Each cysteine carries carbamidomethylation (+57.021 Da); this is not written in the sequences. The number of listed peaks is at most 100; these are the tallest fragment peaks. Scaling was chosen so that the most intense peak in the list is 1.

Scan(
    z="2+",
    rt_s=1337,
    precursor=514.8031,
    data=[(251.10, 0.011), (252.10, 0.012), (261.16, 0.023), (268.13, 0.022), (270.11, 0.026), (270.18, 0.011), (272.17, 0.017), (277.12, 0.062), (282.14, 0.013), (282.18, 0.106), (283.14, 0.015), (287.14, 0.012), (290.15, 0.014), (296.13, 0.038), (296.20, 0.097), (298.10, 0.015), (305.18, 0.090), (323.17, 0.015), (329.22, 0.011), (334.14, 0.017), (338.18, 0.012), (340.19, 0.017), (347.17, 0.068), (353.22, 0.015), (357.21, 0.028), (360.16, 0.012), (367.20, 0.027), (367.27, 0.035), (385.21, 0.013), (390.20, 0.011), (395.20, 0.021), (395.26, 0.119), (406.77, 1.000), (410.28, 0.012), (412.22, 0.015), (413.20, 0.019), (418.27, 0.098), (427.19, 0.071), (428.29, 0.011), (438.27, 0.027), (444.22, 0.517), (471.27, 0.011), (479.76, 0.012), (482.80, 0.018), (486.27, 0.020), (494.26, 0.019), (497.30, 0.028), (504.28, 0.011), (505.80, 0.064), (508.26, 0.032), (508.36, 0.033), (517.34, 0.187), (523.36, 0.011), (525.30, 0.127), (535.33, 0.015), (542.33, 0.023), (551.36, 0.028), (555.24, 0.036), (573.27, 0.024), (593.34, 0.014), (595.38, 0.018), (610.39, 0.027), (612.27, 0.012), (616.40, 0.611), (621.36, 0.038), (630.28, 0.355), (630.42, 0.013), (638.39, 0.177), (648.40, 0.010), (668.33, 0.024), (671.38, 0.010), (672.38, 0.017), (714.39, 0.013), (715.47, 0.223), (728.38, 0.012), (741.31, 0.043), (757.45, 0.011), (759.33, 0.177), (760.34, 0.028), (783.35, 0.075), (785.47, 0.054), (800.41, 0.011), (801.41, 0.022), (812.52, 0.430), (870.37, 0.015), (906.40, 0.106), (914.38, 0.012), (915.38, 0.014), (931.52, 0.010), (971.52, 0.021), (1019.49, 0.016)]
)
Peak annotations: 305.18 is y3 +SAK, 418.27 is y4 +L, 517.34 is y5 +V, 616.40 is y6 +V, 715.47 is y7 +V, 812.52 is y8 +P, 406.77 is y8²⁺, 413.20 is b4, 296.13 is b3-H2O, 395.20 is b4-H2O, 494.26 is b5-H2O, 385.21 is a4, 505.80 is precursor-H2O²⁺, 296.20 is PVV internal, 395.26 is PVVV internal, 595.38 is PVVVLS internal
Top hit: DTPVVVLSAK
Confidence: near certain, 99%
Modified residues: none; Molecular formula: C46H81N11O15; Matched intensity: 50%; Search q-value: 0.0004; Taxon: Myxococcus xanthus; Order not fixed by the main ion series: D1-T2, S8-K10
Probable co-eluting peptide: DKPAILFEGEPGDR/3 at m/z 515.26, with 290.15 is y2, 347.17 is y3, 444.22 is y4, 525.30 is b5, 573.27 is y5, 630.28 is y6, 638.39 is b6, 759.33 is y7, 906.40 is y8, 971.52 is b9, 1019.49 is y9

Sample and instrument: Source organism: Myxococcus xanthus DK 1622. Sample details: strain: DK1622 background; material: cells. Digestion protease: trypsin. These are HCD spectra acquired on Orbitrap Exploris 480.